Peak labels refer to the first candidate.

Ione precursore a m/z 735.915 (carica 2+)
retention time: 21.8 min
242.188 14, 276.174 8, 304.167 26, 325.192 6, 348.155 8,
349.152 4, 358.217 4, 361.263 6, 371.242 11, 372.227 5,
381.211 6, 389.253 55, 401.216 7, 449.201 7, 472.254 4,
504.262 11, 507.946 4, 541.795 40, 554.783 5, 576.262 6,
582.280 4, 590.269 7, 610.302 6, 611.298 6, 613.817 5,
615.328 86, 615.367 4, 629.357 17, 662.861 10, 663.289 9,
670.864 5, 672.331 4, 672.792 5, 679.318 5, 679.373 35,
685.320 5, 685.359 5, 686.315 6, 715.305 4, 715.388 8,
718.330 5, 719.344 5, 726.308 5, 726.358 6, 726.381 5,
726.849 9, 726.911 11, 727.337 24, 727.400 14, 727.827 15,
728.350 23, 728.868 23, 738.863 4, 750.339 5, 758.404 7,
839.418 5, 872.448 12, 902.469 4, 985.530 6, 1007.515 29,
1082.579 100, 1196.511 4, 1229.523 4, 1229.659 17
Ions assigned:
ion	m/z
y6	629.36
y7	758.40
y8	872.45
y9	985.53
y10	1082.58
y10^2+	541.80
y11	1229.66
y11^2+	615.33
y12^2+	679.37
b2	242.19
b3	389.25
b12^2+	662.86
y12-NH3^2+	670.86
b3-H2O	371.24
b3-NH3	372.23
a3	361.26
parent-H2O^2+	726.91
parent-NH3^2+	727.40
int(FPIN)	472.25
Best match: IKFPINEPAEGKK
Probability correct: 99%
Not ruled out: none found
Chemical formula: C68H111N17O19
Calculated monoisotopic mass: 1469.8242 Da
Bond coverage: 8 of 12
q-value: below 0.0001

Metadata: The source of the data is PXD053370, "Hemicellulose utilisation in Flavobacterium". Origin (species): Flavobacterium sp. F52. Sample details: material: whole cells; medium: minimal A medium with glucose. The proteins had been digested by trypsin. The measurements were made on Orbitrap Fusion.